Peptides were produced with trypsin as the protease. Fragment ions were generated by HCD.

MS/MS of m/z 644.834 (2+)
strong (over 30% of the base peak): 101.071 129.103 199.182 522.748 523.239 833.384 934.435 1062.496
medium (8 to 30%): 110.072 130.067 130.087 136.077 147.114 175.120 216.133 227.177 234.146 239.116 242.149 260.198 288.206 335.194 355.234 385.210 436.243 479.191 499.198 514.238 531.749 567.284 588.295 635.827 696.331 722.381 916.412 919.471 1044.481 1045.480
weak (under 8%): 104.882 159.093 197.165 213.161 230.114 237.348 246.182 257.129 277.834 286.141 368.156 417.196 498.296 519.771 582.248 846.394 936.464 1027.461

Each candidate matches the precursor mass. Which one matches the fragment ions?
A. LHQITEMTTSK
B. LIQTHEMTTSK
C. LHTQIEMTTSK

Best fit: B
How many b and y ions does each candidate match? 8 for A, 15 for B and 8 for C.

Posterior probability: 0.99
Fragment matches: immonium Q = 101.07 | immonium H = 110.07 | y1-H2O = 129.10 | y1-NH3 = 130.09 | y1 = 147.11 | a2 = 199.18 | y2-H2O = 216.13 | b2 = 227.18 | internal QT = 230.11 | y2 = 234.15 | internal TH = 239.12 | internal IQ = 242.15 | y3 = 335.19 | b3 = 355.23 | internal THE = 368.16 | y7++ = 417.20 | y4 = 436.24 | internal THEM = 499.20 | y9-H2O++ = 522.75 | y9-NH3++ = 523.24 | y9++ = 531.75 | y5 = 567.28 | y10++ = 588.30 | precursor-H2O++ = 635.83 | y6 = 696.33 | b6 = 722.38 | y7 = 833.38 | y8 = 934.44 | b8-H2O = 936.46 | y9-H2O = 1044.48 | y9 = 1062.50